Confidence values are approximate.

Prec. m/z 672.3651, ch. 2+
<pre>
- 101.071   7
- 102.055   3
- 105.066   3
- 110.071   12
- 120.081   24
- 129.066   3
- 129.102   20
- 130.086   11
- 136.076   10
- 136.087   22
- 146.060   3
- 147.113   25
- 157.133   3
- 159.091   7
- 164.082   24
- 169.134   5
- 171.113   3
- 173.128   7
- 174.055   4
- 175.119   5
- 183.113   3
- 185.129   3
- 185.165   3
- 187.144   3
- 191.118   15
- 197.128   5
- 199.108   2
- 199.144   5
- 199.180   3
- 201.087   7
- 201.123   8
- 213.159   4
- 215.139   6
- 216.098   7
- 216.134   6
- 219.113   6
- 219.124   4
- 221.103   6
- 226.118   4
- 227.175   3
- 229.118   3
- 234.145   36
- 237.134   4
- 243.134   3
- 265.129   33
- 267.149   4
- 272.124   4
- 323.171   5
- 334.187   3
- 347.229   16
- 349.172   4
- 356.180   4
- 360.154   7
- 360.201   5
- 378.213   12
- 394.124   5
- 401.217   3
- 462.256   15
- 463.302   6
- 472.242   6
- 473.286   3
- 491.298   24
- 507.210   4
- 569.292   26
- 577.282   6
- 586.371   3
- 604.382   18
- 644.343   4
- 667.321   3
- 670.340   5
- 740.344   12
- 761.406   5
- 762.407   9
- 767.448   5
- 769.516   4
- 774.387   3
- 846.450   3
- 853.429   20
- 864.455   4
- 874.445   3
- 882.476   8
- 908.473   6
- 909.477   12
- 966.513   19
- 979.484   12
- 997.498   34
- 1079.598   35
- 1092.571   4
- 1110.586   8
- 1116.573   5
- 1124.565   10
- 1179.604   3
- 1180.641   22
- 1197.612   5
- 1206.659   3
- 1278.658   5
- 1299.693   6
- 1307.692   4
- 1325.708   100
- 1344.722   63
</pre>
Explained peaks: y1 +K = 147.113 | y2 +S = 234.145 | y3 +L = 347.229 | y4 +D = 462.256 | y5 +D = 577.282 | y6 +Y = 740.344 | y7 +I = 853.429 | y8 +I = 966.513 | y9 +L = 1079.598 | y10 +T = 1180.641 | b1 +[Delta:H(2)C(2)]-H = 164.082 | b2 +T = 265.129 | b3 +L = 378.213 | b4 +I = 491.298 | b5 +I = 604.382 | b6 +Y = 767.448 | b7 +D = 882.476 | b8 +D = 997.498 | b9 +L = 1110.586 | b10 +S = 1197.612 | y1-H2O = 129.102 | y1-NH3 = 130.086 | y2-H2O = 216.134 | b3-H2O = 360.201 | b4-H2O = 473.286 | b5-H2O = 586.371 | b7-H2O = 864.455 | b8-H2O = 979.484 | b9-H2O = 1092.571 | b10-H2O = 1179.604 | a1 = 136.087 | a2 = 237.134 | a4 = 463.302 | int(LS-CO) = 173.128 | int(LS-H2O) = 183.113 | int(TL-CO) = 187.144 | int(TL-H2O) = 197.128 | int(LI-CO) = 199.180 | int(LS) = 201.123 | int(TL) = 215.139 | int(LI) = 227.175 | int(DL) = 229.118 | int(YDD) = 394.124 | int(IYDD) = 507.210 | immonium H = 110.071 | immonium Y = 136.076
Interpretation: [Delta:H(2)C(2)]-HTLIIYDDLSK (0.80); else other (0.20)

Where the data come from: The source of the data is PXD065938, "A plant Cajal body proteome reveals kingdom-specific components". The sample material stems from Nicotiana benthamiana. Sample conditions: material: leaf nuclear fractions and isolated Cajal bodies; extract: fluorescence-activated sorted nuclei and particles, crosslink reversed; method: label-free, Orbitrap Exploris 480, top20 HCD; pooled peak list. Cleaved with trypsin. Peaks come from MaxQuant's processed lists, in which most multiply charged fragments are given as 1+.